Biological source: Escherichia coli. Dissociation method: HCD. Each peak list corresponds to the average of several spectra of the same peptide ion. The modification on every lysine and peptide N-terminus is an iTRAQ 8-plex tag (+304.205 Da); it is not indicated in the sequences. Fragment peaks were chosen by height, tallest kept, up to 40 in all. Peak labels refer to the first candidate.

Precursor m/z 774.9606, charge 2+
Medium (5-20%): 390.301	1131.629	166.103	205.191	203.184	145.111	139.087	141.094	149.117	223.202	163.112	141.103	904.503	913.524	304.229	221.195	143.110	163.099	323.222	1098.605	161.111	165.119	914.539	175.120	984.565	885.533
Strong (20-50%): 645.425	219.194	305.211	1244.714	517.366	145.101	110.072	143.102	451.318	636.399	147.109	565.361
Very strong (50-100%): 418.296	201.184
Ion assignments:
mz,ion
418.296,b1
645.425,b3
305.211,intact tag
517.366,b2
110.072,Imm-H
451.318,y1
636.399,y3
565.361,y2
390.301,a1
1131.629,y7
904.503,y5
913.524,b5
1098.605,b7
914.539,b5 M+1
984.565,b6
885.533,a5
Best match: IVQMHANK [0.99]
Backbone bonds with an ion: 6 of 7
Protein: Elongation factor G (fusA, P0A6M8)
Species: Escherichia coli